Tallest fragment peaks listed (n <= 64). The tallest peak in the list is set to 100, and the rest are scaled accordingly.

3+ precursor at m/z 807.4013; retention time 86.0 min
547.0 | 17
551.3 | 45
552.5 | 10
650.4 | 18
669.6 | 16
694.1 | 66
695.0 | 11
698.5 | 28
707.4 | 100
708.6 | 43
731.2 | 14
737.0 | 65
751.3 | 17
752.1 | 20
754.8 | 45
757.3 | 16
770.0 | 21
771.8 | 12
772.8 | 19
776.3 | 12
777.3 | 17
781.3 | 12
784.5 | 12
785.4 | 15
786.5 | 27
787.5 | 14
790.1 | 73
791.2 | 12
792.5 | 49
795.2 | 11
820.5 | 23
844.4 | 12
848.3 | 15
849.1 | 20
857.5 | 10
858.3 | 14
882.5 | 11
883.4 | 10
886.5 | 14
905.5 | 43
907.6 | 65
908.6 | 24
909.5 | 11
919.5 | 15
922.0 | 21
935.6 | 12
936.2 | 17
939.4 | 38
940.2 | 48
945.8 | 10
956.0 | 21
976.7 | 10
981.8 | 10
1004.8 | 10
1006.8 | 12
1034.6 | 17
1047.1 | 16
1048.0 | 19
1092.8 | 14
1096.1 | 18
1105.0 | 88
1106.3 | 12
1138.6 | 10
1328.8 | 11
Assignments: 551.3 y5 | 650.4 y6 +V | 707.4 y7 +G | 820.5 y8 +L | 907.6 y9 +S | 1092.8 y10 +K(cam) | 547.0 y10++ | 694.1 y12++ +YM | 751.3 y13++ +D | 882.5 y15++ +FD | 939.4 y16++ +N | 1047.1 y18++ +SK | 1105.0 y19++ +D | 737.0 y19+++ | 919.5 b8 | 1034.6 b9 +D | 1328.8 b11 +YM | 857.5 b14++ +K(cam)SL | 935.6 b16++ +GV | 786.5 b7-H2O | 552.5 y5 M+1 | 787.5 b7-H2O M+1 | 908.6 y9 M+1
Best candidate: LVDSKNFDDYMK(cam)SLGVGFATR
How sure: 90%
Share of listed intensity explained: 47%
Backbone bonds with an ion: 12 of 20
Source protein: Fatty acid-binding protein, heart (Fabp3, P11404)

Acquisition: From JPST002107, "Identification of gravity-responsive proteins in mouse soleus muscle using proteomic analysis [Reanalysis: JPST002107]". Organism of origin: Mus musculus. For digestion, trypsin was used. Instrument: LTQ Orbitrap Elite (fragmentation by CID). Fragment masses are of low resolution, good to about 0.5 m/z.